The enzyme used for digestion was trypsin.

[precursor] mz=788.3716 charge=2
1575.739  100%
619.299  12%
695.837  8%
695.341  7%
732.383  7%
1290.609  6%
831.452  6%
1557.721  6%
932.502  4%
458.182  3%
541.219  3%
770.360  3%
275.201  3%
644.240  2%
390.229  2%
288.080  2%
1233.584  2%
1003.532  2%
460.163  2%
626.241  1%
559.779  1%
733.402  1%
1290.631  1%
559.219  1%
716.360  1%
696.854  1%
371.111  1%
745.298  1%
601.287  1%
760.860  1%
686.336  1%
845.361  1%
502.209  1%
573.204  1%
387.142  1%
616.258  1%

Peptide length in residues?
It has 15 residues.

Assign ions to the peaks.
y2+ (275.201), int GDD (288.080), y3+ (390.229), b5+ (458.182), y10++ (559.779), b6+ (573.204), y5-H2O+ (601.287), y5+ (619.299), b7-H2O+ (626.241), b7+ (644.240), y13-H2O++ (686.336), y13++ (695.341), y13++ isotope (695.837), y6+ (732.383), b8+ (745.298), y7+ (831.452), y8+ (932.502), y9+ (1003.532), y11+ (1233.584), y12+ (1290.609), prec+ (1575.739)

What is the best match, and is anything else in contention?
GEVGDDATVINDDKK
Est. probability: 99%

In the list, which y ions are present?
y2, y3, y5, y6, y7, y8, y9, y10, y11, y12 and y13.

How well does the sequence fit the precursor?
Theory gives m/z 788.3785; the error is then -8.7 ppm.

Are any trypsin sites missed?
Yes, 1; the enzyme did not cut after K14.